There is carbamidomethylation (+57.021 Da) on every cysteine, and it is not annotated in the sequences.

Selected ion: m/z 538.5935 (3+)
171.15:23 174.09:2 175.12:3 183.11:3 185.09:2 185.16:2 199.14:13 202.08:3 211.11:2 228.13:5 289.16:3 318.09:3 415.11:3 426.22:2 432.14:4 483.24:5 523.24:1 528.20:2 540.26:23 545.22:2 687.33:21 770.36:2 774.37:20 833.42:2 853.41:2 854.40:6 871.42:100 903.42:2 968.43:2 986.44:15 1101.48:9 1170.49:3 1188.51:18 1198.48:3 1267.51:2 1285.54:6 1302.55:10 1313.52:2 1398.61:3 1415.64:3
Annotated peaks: 175.12 (y1+ +R); 289.16 (y2+ +N); 426.22 (y3+ +H); 483.24 (y4+ +G); 540.26 (y5+ +G); 687.33 (y6+ +F); 774.37 (y7+ +S); 871.42 (y8+ +P); 986.44 (y9+ +D); 1101.48 (y10+ +D); 1188.51 (y11+ +S); 1302.55 (y12+ +N); 1415.64 (y13+ +L); 199.14 (b2+ +VV); 523.24 (y5-NH3+); 853.41 (y8-H2O+); 854.40 (y8-NH3+); 968.43 (y9-H2O+); 1170.49 (y11-H2O+); 1398.61 (y13-NH3+); 171.15 (a2+); 174.09 (int. NS-CO); 185.09 (int. PS); 202.08 (int. NS); 228.13 (int. LN); 318.09 (int. SDD); 432.14 (int. NSDD)
Candidates, best first:
- VVLNSDDPSFGGHNR (firm, 99%)
PTMs: none
Calculated mass: 1612.7594 Da
Bond coverage: 13 of 14
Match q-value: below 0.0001
Protein match: 1,4-alpha-glucan branching enzyme (g.36444, A0A1B6GZP8)
Observed mass: 1612.759 Da

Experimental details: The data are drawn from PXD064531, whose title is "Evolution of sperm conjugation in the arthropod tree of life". Conditions of this sample: organism: Cuerna striata; material: spermatostyles (pooled from several males); extract: SDS-PAGE gel slice, in-gel tryptic digest; fraction: gel slice 3. The digest was prepared with trypsin. Tandem mass spectra were obtained on Orbitrap Fusion Lumos.